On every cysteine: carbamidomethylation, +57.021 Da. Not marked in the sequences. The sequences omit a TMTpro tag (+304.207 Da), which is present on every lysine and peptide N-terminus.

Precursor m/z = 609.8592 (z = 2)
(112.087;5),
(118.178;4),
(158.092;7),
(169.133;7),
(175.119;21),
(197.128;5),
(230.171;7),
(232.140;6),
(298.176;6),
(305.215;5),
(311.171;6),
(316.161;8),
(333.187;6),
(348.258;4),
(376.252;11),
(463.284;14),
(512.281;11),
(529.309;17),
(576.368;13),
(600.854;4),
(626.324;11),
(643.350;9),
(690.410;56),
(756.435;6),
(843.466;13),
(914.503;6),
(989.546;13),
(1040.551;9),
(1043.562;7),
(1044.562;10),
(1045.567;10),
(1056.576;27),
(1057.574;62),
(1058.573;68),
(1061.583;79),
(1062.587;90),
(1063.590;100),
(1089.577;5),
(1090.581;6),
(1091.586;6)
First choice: ASINPVTGR
Conf.: 99%
Modifications: only the fixed ones; Chemical formula: C46[13C]7H92N14[15N]2O16; Precursor error: -1.2 ppm; Explained intensity: 31%; Protein match: Chaperone Ric-8A (RIC8A, Q9NPQ8); Organism: Homo sapiens
Identified fragments:
mz,ion
112.087,immonium R-NH3
158.092,y1-NH3
175.119,y1
232.140,y2
298.176,internal PVT
305.215,intact tag
311.171,internal NPV
316.161,y3-NH3
333.187,y3
348.258,a1
376.252,b1
463.284,b2
512.281,y5-NH3
529.309,y5
576.368,b3
600.854,precursor-H2O^2
626.324,y6-NH3
643.350,y6
690.410,b4
756.435,y7
843.466,y8

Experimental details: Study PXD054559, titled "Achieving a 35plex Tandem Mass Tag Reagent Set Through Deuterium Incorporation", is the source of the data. Sampled organism(s): Homo sapiens. Sample details: material: cells. Peptides were produced with trypsin as the protease. Precursors were fragmented using HCD.